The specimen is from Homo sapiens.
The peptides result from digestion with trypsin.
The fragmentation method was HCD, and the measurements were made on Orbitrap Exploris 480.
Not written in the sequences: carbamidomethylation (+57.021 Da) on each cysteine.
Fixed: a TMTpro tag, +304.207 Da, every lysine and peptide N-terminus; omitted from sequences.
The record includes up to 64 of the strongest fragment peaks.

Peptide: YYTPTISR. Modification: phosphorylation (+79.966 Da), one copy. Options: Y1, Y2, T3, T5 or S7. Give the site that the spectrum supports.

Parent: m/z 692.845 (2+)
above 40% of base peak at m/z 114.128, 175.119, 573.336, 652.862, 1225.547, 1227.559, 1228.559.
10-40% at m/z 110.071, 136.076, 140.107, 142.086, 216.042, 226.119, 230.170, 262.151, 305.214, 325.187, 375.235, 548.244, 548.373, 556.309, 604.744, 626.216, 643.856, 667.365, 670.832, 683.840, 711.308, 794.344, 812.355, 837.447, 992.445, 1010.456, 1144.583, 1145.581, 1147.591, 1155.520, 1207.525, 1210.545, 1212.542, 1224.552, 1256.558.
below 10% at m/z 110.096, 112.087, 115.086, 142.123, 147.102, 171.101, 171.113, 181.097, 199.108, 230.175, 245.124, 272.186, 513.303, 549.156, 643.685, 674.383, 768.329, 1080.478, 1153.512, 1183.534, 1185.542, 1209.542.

It is on Y1, making the peptide Y[+79.9663]YTPTISR. Evidence: b1 at 548.244 and y7 at 837.447. Fits Y1. Does not fit Y2. Evidence: b1 at 548.244, b2 at 711.308 and y7 at 837.447. Fits Y1. Does not fit T3. The ion evidence from y5 at 573.336, b3 at 812.355 and y7 at 837.447 matches a modified Y1 and not a modification on T5.

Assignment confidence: very strong, 99%
Peak identities: imm(R-NH3) at 112.087, imm(Y) at 136.076, y1 at 175.119, imm(Y(ph)) at 216.042, y2-NH3 at 245.124, y2 at 262.151, whole tag at 305.214, y3 at 375.235, b1 at 548.244, y5-NH3 at 556.309, y5 at 573.336, p-H3PO4^2 at 643.856, y6 at 674.383, p-H2O^2 at 683.840, b2 at 711.308, b3-H2O at 794.344, b3 at 812.355, y7 at 837.447, b5-H2O at 992.445, b5 at 1010.456